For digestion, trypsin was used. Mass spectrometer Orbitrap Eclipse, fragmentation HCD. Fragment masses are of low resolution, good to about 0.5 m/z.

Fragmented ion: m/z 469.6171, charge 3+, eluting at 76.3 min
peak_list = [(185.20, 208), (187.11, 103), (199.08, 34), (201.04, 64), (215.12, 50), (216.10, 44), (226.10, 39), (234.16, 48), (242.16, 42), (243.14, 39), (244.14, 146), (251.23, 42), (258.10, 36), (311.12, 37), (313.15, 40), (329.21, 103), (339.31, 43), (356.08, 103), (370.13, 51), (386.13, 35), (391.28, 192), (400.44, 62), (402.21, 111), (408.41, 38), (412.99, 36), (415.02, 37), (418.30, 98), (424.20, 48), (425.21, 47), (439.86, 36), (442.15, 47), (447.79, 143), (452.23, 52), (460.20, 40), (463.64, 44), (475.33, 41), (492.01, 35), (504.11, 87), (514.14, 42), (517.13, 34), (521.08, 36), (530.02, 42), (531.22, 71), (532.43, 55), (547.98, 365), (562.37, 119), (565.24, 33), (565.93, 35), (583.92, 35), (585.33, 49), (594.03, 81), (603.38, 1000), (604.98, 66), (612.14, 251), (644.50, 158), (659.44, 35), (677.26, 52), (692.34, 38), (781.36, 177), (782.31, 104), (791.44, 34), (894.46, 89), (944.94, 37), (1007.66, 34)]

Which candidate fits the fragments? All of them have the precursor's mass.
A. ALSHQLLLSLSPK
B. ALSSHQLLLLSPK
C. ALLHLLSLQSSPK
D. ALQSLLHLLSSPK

The peptide is ALQSLLHLLSSPK (D).

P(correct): 99%
Annotated peaks: 185.20 (b2+); 244.14 (y2+); 391.28 (y7++); 418.30 (y4+); 447.79 (y8++); 504.11 (y9++); 531.22 (y5+); 547.98 (y10++); 612.14 (y11++); 644.50 (y6+); 781.36 (y7+); 782.31 (y7+ 13C); 894.46 (y8+); 1007.66 (y9+)